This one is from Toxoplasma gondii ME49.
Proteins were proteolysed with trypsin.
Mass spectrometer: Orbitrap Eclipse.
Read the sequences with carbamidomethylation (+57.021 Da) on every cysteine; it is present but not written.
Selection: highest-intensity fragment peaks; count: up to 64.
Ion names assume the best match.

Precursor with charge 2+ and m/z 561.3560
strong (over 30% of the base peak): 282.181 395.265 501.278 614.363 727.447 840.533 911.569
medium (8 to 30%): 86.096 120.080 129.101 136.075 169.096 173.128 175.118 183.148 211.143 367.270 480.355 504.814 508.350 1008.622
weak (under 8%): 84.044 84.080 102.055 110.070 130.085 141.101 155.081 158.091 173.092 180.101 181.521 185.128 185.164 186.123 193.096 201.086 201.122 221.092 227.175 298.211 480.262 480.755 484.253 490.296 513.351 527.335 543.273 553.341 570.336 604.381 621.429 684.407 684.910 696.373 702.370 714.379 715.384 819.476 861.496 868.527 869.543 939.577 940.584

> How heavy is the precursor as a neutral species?
1120.697 Da, calculated as (m/z − 1.00728) × 2.

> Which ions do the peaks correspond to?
[(86.096, "imm L/I"), (141.101, "internal-PA-CO"), (158.091, "y1-NH3"), (169.096, "internal-PA"), (175.118, "y1"), (183.148, "a2"), (185.128, "internal-AL"), (211.143, "b2"), (227.175, "internal-LL"), (282.181, "b3"), (298.211, "internal-ALL"), (367.270, "a4"), (395.265, "b4"), (480.355, "a5"), (484.253, "y5-NH3"), (501.278, "y5"), (504.814, "y10 2+"), (508.350, "b5"), (614.363, "y6"), (621.429, "b6"), (727.447, "y7"), (840.533, "y8"), (911.569, "y9"), (1008.622, "y10")]

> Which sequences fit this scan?
LPALLLPASAR - 99%